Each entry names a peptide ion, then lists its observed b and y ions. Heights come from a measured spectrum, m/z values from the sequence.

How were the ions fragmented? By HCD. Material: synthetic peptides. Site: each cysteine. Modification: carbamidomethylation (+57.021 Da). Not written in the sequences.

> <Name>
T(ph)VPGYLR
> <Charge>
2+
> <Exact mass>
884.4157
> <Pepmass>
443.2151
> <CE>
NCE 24
# peak_mz, Intensity, label
175.119, 1, y1
281.090, 3, b2
288.203, 1, y2
303.174, 100, y5²⁺
352.708, 2, y6²⁺
451.266, 1, y3
508.288, 5, y4
605.341, 76, y5
704.409, 4, y6

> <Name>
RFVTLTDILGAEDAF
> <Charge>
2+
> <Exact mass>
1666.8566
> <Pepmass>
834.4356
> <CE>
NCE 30
# peak_mz, Intensity, label
166.086, 40, y1
237.123, 19, y2
352.150, 6, y3
403.245, 13, b3
417.229, 11, b7²⁺
473.771, 27, b8²⁺
481.193, 5, y4
504.293, 8, b4
530.313, 18, b9²⁺
558.824, 44, b10²⁺
594.343, 8, b11²⁺
609.251, 5, y6
617.377, 18, b5
658.864, 2, b12²⁺
718.425, 14, b6
722.336, 5, y7
833.452, 100, b7
946.536, 86, b8
1059.620, 94, b9
1116.641, 31, b10
1187.678, 34, b11
1316.721, 14, b12
1431.748, 12, b13
1502.785, 5, b14

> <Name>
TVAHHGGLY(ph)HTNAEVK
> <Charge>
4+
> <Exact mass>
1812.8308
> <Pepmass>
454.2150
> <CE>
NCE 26
# peak_mz, Intensity, label
147.113, 8, y1
201.123, 12, b2
246.181, 15, y2
469.214, 6, y12³⁺
514.900, 14, y13³⁺
521.224, 4, y8²⁺
523.560, 5, b14³⁺
538.579, 100, y14³⁺
571.602, 23, y15³⁺
603.300, 3, b6
606.276, 3, y10²⁺
634.787, 18, y11²⁺
661.352, 3, y6
703.317, 29, y12²⁺
720.314, 3, b13²⁺
784.836, 3, b14²⁺